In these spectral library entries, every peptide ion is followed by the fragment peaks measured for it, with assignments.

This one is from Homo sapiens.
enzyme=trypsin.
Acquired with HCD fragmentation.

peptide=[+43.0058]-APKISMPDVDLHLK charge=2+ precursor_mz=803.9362
115.087 [5]
120.081 [3]
127.087 [23]
129.102 [12] y1-H2O
141.102 [15]
144.113 [20]
147.113 [5] y1
155.045 [3]
169.097 [16]
172.071 [20]
175.119 [3]
186.123 [6]
199.180 [3]
223.155 [3] int LH-CO
224.138 [2]
226.155 [11] int PK
227.176 [2]
240.170 [7]
251.150 [16] int LH
252.133 [10]
257.197 [5]
260.197 [10] y2
269.160 [21]
279.181 [5]
284.086 [5]
285.192 [3]
295.175 [10]
297.191 [15]
300.155 [5]
301.114 [43]
305.161 [6]
322.187 [3] b3-H2O
323.170 [51] b3-NH3
340.197 [82] b3
349.207 [2]
354.251 [3]
364.234 [6] int LHL
365.219 [10]
369.175 [9]
382.243 [16]
392.267 [3]
397.169 [9]
397.254 [26] y3
408.260 [9]
410.276 [15]
414.197 [16]
425.284 [10] a4
427.181 [9] int PDVD
436.254 [5] b4-NH3
453.282 [26] b4
482.257 [3]
497.309 [6]
505.276 [3]
510.258 [6]
510.339 [32] y4
512.268 [8]
522.305 [3] b5-H2O
523.291 [3] b5-NH3
527.282 [5]
540.320 [3] b5
578.327 [7]
595.353 [7]
599.302 [10]
617.803 [7]
625.365 [12] y5
628.348 [8]
653.344 [7] b6-H2O
654.325 [7] b6-NH3
671.352 [3] b6
674.345 [6] b12^2
677.319 [15]
698.387 [6] y12^2
724.433 [18] y6
746.917 [9] y13^2
759.904 [3]
760.409 [3]
768.418 [13] b7
782.427 [21]
790.411 [14]
795.414 [8] precursor-NH3^2
839.456 [2] y7
880.474 [31]
895.393 [12]
918.503 [3] y8-H2O
936.514 [100] y8
967.509 [39]
1008.480 [13]
1067.552 [22] y9
1080.592 [27]
1097.538 [5] b10
1136.573 [6] y10-H2O
1154.587 [100] y10
1189.619 [3]
1193.677 [19]
1267.668 [42] y11
1269.656 [10]
1306.766 [9]
1395.769 [9] y12
1421.725 [2]
1422.752 [3]
How sure: 99%